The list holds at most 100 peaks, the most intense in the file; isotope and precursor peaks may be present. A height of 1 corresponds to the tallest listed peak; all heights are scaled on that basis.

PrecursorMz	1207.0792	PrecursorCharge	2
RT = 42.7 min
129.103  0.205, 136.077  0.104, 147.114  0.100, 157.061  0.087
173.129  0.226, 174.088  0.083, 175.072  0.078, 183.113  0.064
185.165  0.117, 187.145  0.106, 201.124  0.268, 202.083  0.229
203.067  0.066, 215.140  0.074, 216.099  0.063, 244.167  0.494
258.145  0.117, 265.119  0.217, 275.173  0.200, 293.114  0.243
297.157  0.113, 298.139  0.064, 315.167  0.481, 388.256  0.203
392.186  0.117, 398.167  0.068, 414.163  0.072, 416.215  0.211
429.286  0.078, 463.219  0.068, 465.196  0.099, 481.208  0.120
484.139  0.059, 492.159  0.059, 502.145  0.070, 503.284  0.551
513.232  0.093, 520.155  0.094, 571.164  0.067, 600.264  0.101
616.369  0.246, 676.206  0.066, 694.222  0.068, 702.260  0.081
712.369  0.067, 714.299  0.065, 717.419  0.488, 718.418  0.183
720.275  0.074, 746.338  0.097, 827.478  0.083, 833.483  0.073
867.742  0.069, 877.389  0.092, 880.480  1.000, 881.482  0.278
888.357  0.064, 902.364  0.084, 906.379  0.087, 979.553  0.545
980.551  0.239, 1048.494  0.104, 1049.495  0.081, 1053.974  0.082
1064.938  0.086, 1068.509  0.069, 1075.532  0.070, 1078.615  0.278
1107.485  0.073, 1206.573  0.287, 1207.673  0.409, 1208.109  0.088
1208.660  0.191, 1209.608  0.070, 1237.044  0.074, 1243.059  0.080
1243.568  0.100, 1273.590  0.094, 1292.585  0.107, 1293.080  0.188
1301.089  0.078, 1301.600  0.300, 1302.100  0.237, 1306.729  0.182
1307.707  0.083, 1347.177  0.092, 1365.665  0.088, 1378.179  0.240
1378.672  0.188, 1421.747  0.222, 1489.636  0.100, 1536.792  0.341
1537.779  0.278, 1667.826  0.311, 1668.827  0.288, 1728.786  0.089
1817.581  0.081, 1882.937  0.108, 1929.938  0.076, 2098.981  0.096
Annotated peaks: y1 at 147.114; y2 at 275.173; y3 at 388.256; y4 at 503.284; y5 at 616.369; y6 at 717.419; y7 at 880.480; y8 at 979.553; y9 at 1078.615; y11 at 1306.729; y12 at 1421.747; y13 at 1536.792; y14 at 1667.826; y16 at 1882.937; y18 at 2098.981; b2 at 202.083; b3 at 315.167; b4 at 416.215; b7 at 746.338; y1-H2O at 129.103; y2-NH3 at 258.145; b3-H2O at 297.157; b3-NH3 at 298.139; b5-H2O at 513.232; b6-H2O at 600.264; a2 at 174.088; internal SI-CO at 173.129; internal DS-CO at 175.072; internal SI-H2O at 183.113; internal IT-CO at 187.145; internal SI at 201.124; internal DS at 203.067; internal IT at 215.140; internal SQ at 216.099; internal YT at 265.119; immonium Y at 136.077; y6 iso1 at 718.418; y7 iso1 at 881.482; y8 iso1 at 980.551; y14 iso1 at 1668.827
Plausible peptides: {"NSITDSQMDDVEVVYTIDIQK": 0.99}
Modifications: none; Formula: C102H165N25O40S; Theoretical neutral mass: 2412.1366 Da; Bond coverage: 17 of 20; Source protein: BRCA1-A complex subunit Abraxas 1 (ABRAXAS1, Q6UWZ7); Species: Homo sapiens; Stretches of unproven order: N1-S2, S6-Q7, V11-E12

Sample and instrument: The sample analysed here came from Homo sapiens. For digestion, trypsin was used. Spectra were acquired by HCD fragmentation.